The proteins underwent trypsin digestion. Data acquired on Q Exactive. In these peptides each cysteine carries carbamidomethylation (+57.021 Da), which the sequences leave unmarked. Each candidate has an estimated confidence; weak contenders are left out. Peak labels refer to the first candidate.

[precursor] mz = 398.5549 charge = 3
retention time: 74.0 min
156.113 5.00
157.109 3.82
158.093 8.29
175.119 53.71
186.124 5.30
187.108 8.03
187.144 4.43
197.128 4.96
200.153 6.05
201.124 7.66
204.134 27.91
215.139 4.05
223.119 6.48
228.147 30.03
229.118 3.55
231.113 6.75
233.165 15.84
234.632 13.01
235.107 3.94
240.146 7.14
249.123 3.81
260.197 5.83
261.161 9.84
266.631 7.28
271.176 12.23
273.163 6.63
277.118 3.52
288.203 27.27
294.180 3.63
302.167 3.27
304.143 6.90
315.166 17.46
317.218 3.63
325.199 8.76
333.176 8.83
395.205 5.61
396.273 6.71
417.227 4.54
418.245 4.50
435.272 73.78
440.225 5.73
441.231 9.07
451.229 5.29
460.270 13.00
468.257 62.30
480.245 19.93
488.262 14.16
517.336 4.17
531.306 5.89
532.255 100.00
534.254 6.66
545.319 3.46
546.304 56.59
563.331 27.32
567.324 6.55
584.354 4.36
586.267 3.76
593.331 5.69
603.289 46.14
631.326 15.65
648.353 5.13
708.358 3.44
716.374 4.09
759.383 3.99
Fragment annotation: 157.109 y1-H2O, 158.093 y1-NH3, 175.119 y1, 201.124 internal LD-CO, 229.118 internal LD, 233.165 internal FL-CO, 240.146 b2-CH4SO, 261.161 internal FL, 266.631 b4²⁺, 271.176 y2-NH3, 288.203 y2, 304.143 b2, 417.227 b3, 418.245 y3-NH3, 435.272 y3, 468.257 b4-CH4SO, 532.255 b4, 545.319 y4-H2O, 546.304 y4-NH3, 563.331 y4, 567.324 b5-CH4SO, 631.326 b5, 759.383 b6
Assignment: M(+15.99)RLDVQFLR, probability 99%
Elemental formula: C52H88N16O14S; Precursor mass error: +3.5 ppm; Matched intensity: 59%